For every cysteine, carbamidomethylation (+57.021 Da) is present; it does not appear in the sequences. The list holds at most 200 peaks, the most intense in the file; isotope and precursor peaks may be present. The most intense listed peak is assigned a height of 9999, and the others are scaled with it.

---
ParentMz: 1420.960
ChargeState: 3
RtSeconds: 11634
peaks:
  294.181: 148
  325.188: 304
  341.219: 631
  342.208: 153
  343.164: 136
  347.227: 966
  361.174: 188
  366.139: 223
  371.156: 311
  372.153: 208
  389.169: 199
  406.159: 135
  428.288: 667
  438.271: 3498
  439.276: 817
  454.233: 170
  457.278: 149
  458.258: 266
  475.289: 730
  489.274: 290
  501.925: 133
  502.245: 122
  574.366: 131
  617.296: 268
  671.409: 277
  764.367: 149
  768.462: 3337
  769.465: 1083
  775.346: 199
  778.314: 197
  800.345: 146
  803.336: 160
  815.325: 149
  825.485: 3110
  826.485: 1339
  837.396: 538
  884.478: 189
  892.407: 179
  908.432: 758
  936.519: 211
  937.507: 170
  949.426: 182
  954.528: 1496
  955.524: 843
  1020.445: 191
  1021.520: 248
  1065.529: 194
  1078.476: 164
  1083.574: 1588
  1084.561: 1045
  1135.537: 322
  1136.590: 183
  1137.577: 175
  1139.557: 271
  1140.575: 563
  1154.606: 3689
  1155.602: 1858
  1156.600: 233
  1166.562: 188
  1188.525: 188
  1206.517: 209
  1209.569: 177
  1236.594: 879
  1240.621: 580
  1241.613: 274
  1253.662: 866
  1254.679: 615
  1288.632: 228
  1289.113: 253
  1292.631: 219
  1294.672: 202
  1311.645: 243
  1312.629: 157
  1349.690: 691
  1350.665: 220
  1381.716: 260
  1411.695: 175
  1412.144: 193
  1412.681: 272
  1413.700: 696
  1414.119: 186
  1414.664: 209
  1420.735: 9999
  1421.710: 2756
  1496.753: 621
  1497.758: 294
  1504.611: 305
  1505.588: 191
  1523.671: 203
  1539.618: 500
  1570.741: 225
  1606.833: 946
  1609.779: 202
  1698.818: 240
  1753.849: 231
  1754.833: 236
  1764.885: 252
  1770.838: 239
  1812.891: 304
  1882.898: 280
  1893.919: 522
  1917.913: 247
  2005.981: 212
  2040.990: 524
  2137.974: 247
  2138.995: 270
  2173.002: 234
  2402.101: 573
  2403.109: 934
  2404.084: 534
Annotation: 347.227 y3+, 475.289 y4+, 574.366 y5+, 671.409 y6+, 768.462 y7+, 825.485 y8+, 954.528 y9+, 1083.574 y10+, 1154.606 y11+, 1253.662 y12+, 1381.716 y13+, 1496.753 y14+, 1753.849 y16+, 1882.898 y17+, 389.169 b4+, 502.245 b5+, 775.346 b8+, 1206.517 b12+, 457.278 y4-H2O+, 458.258 y4-NH3+, 936.519 y9-H2O+, 937.507 y9-NH3+, 1136.590 y11-H2O+, 1137.577 y11-NH3+, 1606.833 y15-H2O+, 371.156 b4-H2O+, 1188.525 b12-H2O+, 361.174 a4+, 294.181 internal PPV, 325.188 internal PVQ, 343.164 internal DQV, 372.153 internal QDQ, 406.159 internal FEE, 769.465 y7+ 13C, 826.485 y8+ 13C, 955.524 y9+ 13C, 1155.602 y11+ 13C, 1156.600 y11+ 13C2, 1497.758 y14+ 13C
Peptide: DSSVLDGTDSQTGNDEEAFDFFEEQDQVAEEGPPVQSLK at M+1 (leaning, 80%); or DSSVLDGTDSQTGN[Deamidated]DEEAFDFFEEQDQVAEEGPPVQSLK (doubtful, 10%)
The 1 Da shift has two readings: isotope or deamidation.
From protein: HCLS1-binding protein 3 (HS1BP3, Q53T59)
Position in protein: 149-187
Species: Homo sapiens

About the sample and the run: Sampled organism(s): Homo sapiens. Experimental condition: strain: OVISE; material: cultured cells; genotype: ARID1A mutant with tet-inducible wild-type ARID1A; treatment: doxycycline (ARID1A induction); dose: 1 µg/ml; time: 96 h; medium: RPMI 1640 with 10% fetal calf serum. Enzyme used for proteolysis: trypsin. Ions fragmented via HCD.